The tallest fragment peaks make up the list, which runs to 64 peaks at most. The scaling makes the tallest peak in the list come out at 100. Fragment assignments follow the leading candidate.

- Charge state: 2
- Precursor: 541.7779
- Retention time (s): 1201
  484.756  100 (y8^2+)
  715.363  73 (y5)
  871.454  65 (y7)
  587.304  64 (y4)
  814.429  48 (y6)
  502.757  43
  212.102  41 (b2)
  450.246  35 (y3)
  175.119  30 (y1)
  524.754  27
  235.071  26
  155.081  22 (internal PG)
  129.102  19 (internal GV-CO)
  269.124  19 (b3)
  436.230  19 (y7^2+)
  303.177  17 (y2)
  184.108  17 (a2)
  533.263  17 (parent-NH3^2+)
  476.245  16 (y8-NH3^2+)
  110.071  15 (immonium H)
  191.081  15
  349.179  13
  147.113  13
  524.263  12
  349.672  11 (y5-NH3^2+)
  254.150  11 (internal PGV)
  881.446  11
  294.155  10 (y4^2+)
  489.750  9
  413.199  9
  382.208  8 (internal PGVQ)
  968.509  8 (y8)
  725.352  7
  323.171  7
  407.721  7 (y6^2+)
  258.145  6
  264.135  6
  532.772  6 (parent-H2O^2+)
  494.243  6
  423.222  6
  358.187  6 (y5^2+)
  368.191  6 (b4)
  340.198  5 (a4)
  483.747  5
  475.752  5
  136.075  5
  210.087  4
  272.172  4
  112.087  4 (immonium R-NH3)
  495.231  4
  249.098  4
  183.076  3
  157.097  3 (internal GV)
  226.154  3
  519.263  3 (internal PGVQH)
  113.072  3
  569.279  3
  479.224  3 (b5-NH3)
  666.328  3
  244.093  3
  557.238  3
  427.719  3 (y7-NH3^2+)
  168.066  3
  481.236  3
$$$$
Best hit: NPGVQHFQR - 99%
Modifications: none | Chemical formula: C47H71N17O13 | Monoisotopic mass: 1081.5417 Da | Backbone bonds with an ion: 8 of 8 | From protein: LHFPL tetraspan subfamily member 2 protein (LHFPL2, Q6ZUX7) | Organism: Homo sapiens | Order not fixed by the main ion series: none

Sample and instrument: The origin of the sample is Homo sapiens. Protein cleavage by trypsin. Instrument: Q Exactive HF.